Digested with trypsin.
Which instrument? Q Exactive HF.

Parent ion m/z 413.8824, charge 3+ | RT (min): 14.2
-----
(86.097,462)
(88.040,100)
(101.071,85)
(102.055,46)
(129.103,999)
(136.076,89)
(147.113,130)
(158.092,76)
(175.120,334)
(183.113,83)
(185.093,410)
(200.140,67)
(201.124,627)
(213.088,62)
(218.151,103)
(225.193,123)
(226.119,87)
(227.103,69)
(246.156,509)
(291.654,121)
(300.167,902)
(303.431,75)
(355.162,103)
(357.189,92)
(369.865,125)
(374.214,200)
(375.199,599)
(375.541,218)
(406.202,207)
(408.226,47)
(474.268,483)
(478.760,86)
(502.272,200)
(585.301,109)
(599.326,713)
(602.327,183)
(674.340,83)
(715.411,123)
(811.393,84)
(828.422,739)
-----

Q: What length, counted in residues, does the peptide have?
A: Number of residues: 11.

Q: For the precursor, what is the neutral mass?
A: Subtract 1.00728 from the m/z and multiply the result by 3: 1238.625 Da.

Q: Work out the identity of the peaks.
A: y_1 = 175.120, y_2 = 246.156, y_3 = 375.199, y_4 = 474.268, y_5 = 602.327, y_7 = 828.422, y_8++ = 478.760, y_10+++ = 375.541, b_2 = 213.088, y_1-NH3 = 158.092, y_3-H2O = 357.189, y_5-NH3 = 585.301, y_7-NH3 = 811.393, y_7-NH3++ = 406.202, a_1 = 88.040, a_2 = 185.093, int(AK) = 200.140, int(PE) = 227.103, int(PEQ) = 355.162, Q immonium = 101.071, E immonium = 102.055

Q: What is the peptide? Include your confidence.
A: DPAKPEQVEAR [99%]